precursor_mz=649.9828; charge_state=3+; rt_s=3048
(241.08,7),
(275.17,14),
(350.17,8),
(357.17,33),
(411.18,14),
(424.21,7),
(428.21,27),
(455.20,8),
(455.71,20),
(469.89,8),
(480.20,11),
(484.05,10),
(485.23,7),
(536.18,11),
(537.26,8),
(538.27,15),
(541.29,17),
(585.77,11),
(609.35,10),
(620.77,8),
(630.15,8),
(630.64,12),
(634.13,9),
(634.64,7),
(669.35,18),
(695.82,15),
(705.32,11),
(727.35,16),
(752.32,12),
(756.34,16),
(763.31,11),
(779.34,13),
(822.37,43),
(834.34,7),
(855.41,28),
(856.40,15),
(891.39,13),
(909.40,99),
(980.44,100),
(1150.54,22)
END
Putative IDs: {"VQEAIQEGIASAT(-18.01)MFDGAK": "75%", "other": "25%"}
Neutral mass: 1946.927 Da
What each peak is: 275.17 y3, 537.26 y5, 822.37 y8, 909.40 y9, 455.20 y9++, 980.44 y10, 1150.54 y12, 357.17 b3, 428.21 b4, 541.29 b5, 669.35 b6, 855.41 b8, 891.39 y9-H2O, 538.27 y11-H2O++, 695.82 y14-NH3++, 411.18 b4-NH3

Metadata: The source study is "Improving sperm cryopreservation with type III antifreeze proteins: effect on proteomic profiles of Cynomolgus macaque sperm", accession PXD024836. Sample conditions: organism: Macaca fascicularis; material: sperm. Protease for the digest: trypsin. Note that the instrument was timsTOF Pro.